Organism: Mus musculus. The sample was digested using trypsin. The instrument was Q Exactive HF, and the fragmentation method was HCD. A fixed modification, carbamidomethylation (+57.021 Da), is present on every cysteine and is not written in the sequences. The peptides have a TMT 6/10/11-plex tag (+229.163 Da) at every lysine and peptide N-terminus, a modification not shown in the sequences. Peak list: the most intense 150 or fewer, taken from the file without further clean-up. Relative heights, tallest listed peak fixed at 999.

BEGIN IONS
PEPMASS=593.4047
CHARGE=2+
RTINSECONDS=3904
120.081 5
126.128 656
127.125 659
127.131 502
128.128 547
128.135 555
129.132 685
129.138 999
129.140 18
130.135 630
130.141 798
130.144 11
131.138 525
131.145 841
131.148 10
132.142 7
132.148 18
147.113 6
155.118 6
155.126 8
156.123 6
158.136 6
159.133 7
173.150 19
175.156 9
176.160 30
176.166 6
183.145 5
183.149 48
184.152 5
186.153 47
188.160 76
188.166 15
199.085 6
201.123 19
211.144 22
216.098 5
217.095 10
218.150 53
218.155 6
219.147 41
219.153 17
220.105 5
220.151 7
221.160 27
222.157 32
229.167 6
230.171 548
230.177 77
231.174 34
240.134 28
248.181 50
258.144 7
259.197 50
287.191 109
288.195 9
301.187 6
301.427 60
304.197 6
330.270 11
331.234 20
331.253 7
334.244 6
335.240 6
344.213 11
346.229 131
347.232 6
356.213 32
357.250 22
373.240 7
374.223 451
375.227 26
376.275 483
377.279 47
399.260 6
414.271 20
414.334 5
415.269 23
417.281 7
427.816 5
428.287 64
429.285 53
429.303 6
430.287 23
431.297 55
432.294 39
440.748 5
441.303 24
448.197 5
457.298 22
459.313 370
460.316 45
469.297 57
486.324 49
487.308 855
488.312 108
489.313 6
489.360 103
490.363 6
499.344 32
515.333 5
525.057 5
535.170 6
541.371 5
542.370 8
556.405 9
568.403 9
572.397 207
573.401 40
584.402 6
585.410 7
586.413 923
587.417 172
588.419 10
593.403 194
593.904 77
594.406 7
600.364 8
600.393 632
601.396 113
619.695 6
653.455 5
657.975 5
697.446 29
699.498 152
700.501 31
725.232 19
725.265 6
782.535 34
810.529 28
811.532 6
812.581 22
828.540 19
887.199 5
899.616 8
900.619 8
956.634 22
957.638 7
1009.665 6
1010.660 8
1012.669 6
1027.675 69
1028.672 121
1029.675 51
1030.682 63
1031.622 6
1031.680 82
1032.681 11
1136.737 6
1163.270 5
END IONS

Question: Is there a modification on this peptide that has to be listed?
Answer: None.

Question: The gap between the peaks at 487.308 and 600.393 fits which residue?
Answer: The residue mass of leucine or isoleucine (L/I) is 113.084, which matches the gap of 113.085.

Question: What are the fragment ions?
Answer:
129.138 tag reporter
586.413 y3
487.308 b3
131.145 tag reporter
130.141 tag reporter
129.132 tag reporter
127.125 tag reporter
126.128 tag reporter
600.393 b4
130.135 tag reporter
128.135 tag reporter
230.171 tag ion
128.128 tag reporter
131.138 tag reporter
127.131 tag reporter
376.275 y1
374.223 b2
459.313 a3
572.397 a4
593.403 precursor 2+
587.417 y3 iso1
699.498 y4
346.229 a2
601.396 b4 iso1
287.191 b1
488.312 b3 iso1
489.360 y2
593.904 precursor 2+ iso1
469.297 b3-H2O
259.197 a1
183.149 LP-CO internal
377.279 y1 iso1
460.316 a3 iso1
573.401 a4 iso1
782.535 a6
231.174 tag ion iso1
356.213 b2-H2O
700.501 y4 iso1
697.446 b5
810.529 b6
375.227 b2 iso1
441.303 y6-H2O 2+
812.581 y5
211.144 LP internal
201.123 SL internal
132.148 tag reporter iso1
129.140 tag reporter
130.144 tag reporter
588.419 y3 iso2
131.148 tag reporter
568.403 y3-H2O
288.195 b1 iso1
900.619 y6 iso1
899.616 y6
594.406 precursor 2+ iso2
132.142 tag reporter iso1
490.363 y2 iso1
584.402 precursor-H2O 2+
347.232 a2 iso1
489.313 b3 iso2
811.532 b6 iso1
184.152 LP-CO internal iso1

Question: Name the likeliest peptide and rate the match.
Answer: GSLLPLK
Certainty: confident
Competing matches: none

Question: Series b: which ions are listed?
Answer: b1, b2, b3, b4, b5 and b6.

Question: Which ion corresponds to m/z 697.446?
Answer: The ion b5 gives the peak at m/z 697.446; it corresponds to the first 5 residues (GSLLP), charge 1+.

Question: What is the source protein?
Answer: Tight junction protein 1 (Tjp1, A0A0U1RPB2), residues 22 to 28.